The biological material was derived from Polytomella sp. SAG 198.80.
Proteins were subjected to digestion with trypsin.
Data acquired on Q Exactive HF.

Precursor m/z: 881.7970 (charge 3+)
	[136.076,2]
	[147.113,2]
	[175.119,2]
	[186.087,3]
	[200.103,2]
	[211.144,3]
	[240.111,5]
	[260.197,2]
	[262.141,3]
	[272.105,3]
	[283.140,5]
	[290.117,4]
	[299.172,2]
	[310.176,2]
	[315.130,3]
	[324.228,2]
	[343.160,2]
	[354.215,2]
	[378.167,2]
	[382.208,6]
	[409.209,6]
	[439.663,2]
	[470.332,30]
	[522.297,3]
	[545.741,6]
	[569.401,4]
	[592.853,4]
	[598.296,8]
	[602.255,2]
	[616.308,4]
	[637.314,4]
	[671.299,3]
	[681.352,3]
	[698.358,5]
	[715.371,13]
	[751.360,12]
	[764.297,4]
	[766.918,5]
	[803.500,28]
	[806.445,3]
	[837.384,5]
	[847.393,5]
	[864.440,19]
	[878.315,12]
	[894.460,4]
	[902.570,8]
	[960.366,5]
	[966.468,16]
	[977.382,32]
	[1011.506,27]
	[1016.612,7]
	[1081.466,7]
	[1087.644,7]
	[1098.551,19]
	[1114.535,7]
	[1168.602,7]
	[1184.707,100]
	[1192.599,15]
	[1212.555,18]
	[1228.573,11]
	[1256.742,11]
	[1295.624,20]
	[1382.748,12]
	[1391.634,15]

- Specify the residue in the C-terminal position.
  That is lysine (K).

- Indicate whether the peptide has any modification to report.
  Yes. The peptide carries the following: oxidation on M8.

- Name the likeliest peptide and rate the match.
  - NAETGEEM(+15.99)VIAQVAPANVSFVPLLK (confidence 0.99)

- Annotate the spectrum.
  - y1, 147.113
- b2, 186.087
- int(AQ), 200.103
- int(PL), 211.144
- y2, 260.197
- int(PAN), 283.140
- int(AQV), 299.172
- b3, 315.130
- int(PLL), 324.228
- int(PANV), 382.208
- y4, 470.332
- y5, 569.401
- y11^2, 592.853
- int(PANVSF), 616.308
- y7, 803.500
- b8, 878.315
- y8, 902.570
- b9-17, 960.366
- b9, 977.382
- y9, 1016.612
- y10, 1087.644
- y11, 1184.707

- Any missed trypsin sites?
  No site was missed.